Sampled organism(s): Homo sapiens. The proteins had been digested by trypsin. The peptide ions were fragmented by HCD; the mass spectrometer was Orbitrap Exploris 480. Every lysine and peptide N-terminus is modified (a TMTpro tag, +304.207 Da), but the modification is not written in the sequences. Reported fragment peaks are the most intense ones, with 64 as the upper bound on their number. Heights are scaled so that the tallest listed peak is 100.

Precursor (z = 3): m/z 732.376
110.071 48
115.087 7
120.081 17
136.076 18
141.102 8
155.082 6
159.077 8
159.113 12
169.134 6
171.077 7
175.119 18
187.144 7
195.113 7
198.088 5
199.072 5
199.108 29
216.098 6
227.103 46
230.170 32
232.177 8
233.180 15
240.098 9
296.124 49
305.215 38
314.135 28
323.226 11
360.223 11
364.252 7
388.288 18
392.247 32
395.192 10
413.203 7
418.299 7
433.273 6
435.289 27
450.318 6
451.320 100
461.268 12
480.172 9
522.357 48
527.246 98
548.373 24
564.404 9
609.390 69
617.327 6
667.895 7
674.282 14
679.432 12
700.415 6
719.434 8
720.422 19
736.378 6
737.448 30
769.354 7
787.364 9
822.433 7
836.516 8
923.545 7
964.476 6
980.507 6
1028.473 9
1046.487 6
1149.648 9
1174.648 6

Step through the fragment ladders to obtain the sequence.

Precursor m/z 732.376, charge 3+, neutral mass 2194.106 Da.

y series, read from the C-terminus, beginning at water plus a proton (19.018):
y1 451.320: +432.302 = K(+304.21)
y2 522.357: +71.037 = A
y3 609.390: +87.033 = S
y4 737.448: +128.058 = Q
y5 836.516: +99.068 = V
y6 923.545: +87.029 = S
y8 1149.648: +226.103 = possibly E + P
Between the last y ion and the whole peptide (MH+): 1045.47 = residues left unassigned

Reading the b ions from the N-terminus, with a proton (1.007) as the start:
b1 392.247: +391.240 = S with the terminal +304.21
b2 527.246: +134.999 = C(+31.99)
b3 674.282: +147.036 = M(+15.99)
b4 787.364: +113.082 = L/I
b? 1046.487: +259.123 = possibly C + R

Reading, N- to C-terminus: SC(+31.99)M(+15.99)L<gap 259.123><gap 226.103>SVQSAK (unresolved stretches are given as masses). L = Leu or Ile.

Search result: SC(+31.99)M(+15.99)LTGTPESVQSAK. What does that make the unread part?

259.123: TGT, 259.117 by calculation
226.103: PE, 226.095 by calculation
The peptide's calculated mass is 2194.111 Da.

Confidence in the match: 0.90
Interpreted peaks:
mz,ion
451.320,y1
522.357,y2
609.390,y3
737.448,y4
836.516,y5
923.545,y6
1149.648,y8
392.247,b1
527.246,b2
674.282,b3
787.364,b4
1046.487,b7
719.434,y4-H2O
720.422,y4-NH3
360.223,y4-H2O^2
769.354,b4-H2O
1028.473,b7-H2O
364.252,a1
159.077,int(TG)
198.088,int(QS-H2O)
199.108,int(TP)
216.098,int(QS)
227.103,int(PE)
296.124,int(PES-H2O)
314.135,int(PES)
413.203,int(PESV)
305.215,cleaved tag